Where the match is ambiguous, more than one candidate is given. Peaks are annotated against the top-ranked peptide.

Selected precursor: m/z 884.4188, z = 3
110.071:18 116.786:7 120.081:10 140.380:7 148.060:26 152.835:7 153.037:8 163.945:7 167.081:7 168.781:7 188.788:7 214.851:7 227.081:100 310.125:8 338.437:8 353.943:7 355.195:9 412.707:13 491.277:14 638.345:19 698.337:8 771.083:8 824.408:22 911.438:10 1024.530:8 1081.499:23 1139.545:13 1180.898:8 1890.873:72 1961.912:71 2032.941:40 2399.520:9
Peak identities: [(148.060, "y1 +E"), (491.277, "b2 +(tmtpro)-AD"), (638.345, "b3 +F"), (824.408, "b5 +AD"), (911.438, "b6 +S"), (1024.530, "b7 +I"), (1139.545, "b8 +D"), (1890.873, "b16"), (1961.912, "b17 +A"), (2032.941, "b18 +A"), (1081.499, "b19^2 +E"), (110.071, "imm. H"), (120.081, "imm. F")]
Candidate peptides: {"(tmtpro)-ADFADSIDANAVHGSDAAETAAVE": 0.90}
Elemental formula: C105[13C]7H172N28[15N]2O44 | Calculated monoisotopic mass: 2650.2319 Da | Specificity: one end was not made by the enzyme | Order not fixed by the main ion series: A1-D2, A4-D5, A9-D16, T20-V23

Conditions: Proteolysis was carried out with trypsin. Instrument = Orbitrap Exploris 480. Processing: isotope clusters collapsed and converted to charge 1; other peaks left as measured.